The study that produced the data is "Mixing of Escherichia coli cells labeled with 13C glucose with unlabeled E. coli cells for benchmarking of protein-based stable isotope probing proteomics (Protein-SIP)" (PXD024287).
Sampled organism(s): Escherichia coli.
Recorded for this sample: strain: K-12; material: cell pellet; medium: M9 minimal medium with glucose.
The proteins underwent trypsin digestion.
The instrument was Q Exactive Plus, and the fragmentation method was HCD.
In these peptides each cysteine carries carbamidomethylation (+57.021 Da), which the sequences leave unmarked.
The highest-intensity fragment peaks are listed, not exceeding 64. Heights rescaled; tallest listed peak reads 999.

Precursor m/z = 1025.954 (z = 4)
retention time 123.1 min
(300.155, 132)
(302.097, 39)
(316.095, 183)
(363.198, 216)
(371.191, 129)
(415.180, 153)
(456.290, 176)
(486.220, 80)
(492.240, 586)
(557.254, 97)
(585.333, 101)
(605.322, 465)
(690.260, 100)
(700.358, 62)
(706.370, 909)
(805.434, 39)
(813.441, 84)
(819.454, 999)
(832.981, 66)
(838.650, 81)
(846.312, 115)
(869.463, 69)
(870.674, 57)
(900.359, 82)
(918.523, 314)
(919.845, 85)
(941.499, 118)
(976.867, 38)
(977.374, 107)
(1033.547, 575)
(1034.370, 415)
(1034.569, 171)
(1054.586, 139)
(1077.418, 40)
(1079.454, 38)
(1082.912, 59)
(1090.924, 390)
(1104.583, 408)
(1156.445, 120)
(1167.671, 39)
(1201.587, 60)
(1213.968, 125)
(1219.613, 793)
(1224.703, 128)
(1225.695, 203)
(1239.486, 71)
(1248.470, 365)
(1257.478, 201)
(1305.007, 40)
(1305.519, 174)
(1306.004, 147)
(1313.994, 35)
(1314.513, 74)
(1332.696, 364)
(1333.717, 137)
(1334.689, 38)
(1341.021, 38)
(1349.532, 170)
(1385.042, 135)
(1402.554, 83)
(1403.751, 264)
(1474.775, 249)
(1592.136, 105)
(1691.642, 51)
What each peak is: 300.155 -> internal ALD, 302.097 -> internal DAD, 363.198 -> y3, 371.191 -> internal AALD, 415.180 -> internal LDAD, 492.240 -> y4, 605.322 -> y5, 706.370 -> y6, 819.454 -> y7, 838.650 -> b20³⁺, 846.312 -> b13²⁺, 918.523 -> y8, 919.845 -> b14²⁺, 976.867 -> b15²⁺, 1033.547 -> y9, 1079.454 -> b9, 1090.924 -> b17²⁺, 1104.583 -> y10, 1156.445 -> b18²⁺, 1213.968 -> b19²⁺, 1219.613 -> y11, 1239.486 -> b10, 1248.470 -> b20-H2O²⁺, 1257.478 -> b20²⁺, 1305.007 -> b21-H2O²⁺, 1332.696 -> y12, 1341.021 -> b22-NH3²⁺, 1349.532 -> b22²⁺, 1385.042 -> b23²⁺, 1402.554 -> b11, 1474.775 -> y14, 1592.136 -> b27²⁺
Proposed peptides:
- DDTQIHTHMCYCEFNDIMDSIAALDADVITIETSR 0.99
Calculated monoisotopic mass: 4099.7908 Da; Protein: 5-methyltetrahydropteroyltriglutamate--homocysteine methyltransferase (metE, Q8X8L5); Position in protein: 634-668; Species: Escherichia coli; Residues whose order the peaks leave open: D1-M9, C12-E13, D16-I17, T33-R35